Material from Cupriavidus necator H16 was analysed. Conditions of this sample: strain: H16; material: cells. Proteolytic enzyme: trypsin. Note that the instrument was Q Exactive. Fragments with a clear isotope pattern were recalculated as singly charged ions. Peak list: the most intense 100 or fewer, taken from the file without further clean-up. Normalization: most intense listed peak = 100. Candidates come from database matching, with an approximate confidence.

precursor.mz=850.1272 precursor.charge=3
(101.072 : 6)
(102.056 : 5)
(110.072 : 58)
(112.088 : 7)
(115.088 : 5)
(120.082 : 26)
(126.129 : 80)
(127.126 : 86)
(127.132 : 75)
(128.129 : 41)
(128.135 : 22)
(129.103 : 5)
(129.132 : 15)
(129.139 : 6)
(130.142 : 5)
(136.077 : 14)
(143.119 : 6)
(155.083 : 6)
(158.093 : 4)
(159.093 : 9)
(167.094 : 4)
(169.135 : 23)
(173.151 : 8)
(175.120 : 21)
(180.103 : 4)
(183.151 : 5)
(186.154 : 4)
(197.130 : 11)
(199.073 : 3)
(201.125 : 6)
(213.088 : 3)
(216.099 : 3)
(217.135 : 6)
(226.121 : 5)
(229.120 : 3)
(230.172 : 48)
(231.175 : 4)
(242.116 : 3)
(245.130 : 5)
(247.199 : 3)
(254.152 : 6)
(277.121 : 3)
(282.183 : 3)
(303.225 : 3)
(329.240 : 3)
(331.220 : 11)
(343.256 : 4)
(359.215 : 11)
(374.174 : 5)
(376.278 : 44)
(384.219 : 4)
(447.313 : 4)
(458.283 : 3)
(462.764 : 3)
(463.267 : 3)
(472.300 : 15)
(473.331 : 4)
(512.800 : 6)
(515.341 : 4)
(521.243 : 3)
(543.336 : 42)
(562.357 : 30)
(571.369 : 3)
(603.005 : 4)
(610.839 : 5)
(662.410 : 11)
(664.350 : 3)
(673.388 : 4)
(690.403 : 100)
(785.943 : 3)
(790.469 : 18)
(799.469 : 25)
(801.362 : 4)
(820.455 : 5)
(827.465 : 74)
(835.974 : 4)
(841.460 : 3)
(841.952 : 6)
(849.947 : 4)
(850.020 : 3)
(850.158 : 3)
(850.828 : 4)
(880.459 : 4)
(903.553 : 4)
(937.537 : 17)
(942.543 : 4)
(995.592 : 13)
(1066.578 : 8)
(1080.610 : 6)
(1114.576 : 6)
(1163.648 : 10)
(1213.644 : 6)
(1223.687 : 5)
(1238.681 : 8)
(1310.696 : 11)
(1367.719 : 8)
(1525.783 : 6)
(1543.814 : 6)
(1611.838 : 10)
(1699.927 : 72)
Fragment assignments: 376.278 y1 +K[TMT6plex]; 562.357 y2 +W; 790.469 y4 +VE; 937.537 y5 +F; 1066.578 y6 +E; 1213.644 y7 +F; 1310.696 y8 +P; 1367.719 y9 +G; 1525.783 y11 +GT; 359.215 b1 +[TMT6plex]-E; 472.300 b2 +I; 543.336 b3 +A; 690.403 b4 +F; 827.465 b5 +H; 462.764 b6^2 +P; 1080.610 b8 +VG; 1238.681 b10 +TG; 1611.838 b13 +PFE; 673.388 y3-18; 1163.648 b9-18; 610.839 b10-18^2; 331.220 a1; 515.341 a3; 662.410 a4; 799.469 a5; 155.083 internal GP; 169.135 internal PV-28; 197.130 internal PV; 201.125 internal VE-28; 216.099 internal GTG; 217.135 internal PF-28; 229.120 internal VE; 245.130 internal PF; 254.152 internal PVG; 277.121 internal FE; 374.174 internal PFE; 521.243 internal PFEF; 102.056 immonium E; 110.072 immonium H; 120.082 immonium F; 159.093 immonium W; 230.172 intact tag; 126.129 reporter ion; 127.126 reporter ion; 127.132 reporter ion; 128.129 reporter ion; 128.135 reporter ion; 129.132 reporter ion; 129.139 reporter ion; 130.142 reporter ion; 231.175 intact tag M+1; 463.267 b6^2 M+1
Likeliest peptide: [TMT6plex]-EIAFHPVGTGPFEFVEWK[TMT6plex] (prob. 99%)
Chemical formula: C118[13C]8H180N24[15N]2O30
Cleavages seen: 16 of 17
Measured neutral mass: 2547.360 Da